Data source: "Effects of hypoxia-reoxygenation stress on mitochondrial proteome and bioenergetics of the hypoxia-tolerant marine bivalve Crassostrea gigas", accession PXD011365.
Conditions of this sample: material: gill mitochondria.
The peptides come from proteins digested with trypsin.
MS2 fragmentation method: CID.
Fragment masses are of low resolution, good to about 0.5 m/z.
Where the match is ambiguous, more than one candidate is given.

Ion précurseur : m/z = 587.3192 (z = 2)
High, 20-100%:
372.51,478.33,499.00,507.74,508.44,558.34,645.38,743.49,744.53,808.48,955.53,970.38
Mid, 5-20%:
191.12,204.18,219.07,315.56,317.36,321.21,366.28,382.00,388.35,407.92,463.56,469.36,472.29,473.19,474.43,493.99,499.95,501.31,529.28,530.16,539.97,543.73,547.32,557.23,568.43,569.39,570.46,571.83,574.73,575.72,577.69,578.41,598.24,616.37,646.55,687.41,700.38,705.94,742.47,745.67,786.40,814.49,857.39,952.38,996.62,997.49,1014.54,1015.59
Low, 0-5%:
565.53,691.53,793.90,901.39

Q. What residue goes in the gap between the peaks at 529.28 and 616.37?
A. The match is serine (S): gap 87.09, residue mass 87.03.

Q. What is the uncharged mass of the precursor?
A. 1172.624 Da, calculated as (m/z − 1.00728) × 2.

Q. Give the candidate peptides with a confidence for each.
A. FAFYSGIAIGK, 99%

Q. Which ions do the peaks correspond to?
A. a2 = 191.12 | y2 = 204.18 | b2 = 219.07 | y3 = 317.36 | b3 = 366.28 | y4 = 388.35 | y9(2+) = 478.33 | y5 = 501.31 | b4 = 529.28 | b4 13C = 530.16 | y6 = 558.34 | p-H2O(2+) = 578.41 | b5-H2O = 598.24 | b5 = 616.37 | y7 = 645.38 | y7 13C = 646.55 | b7 = 786.40 | y8 = 808.48 | b8 = 857.39 | y9 = 955.53 | b9 = 970.38

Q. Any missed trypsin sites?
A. Zero missed sites.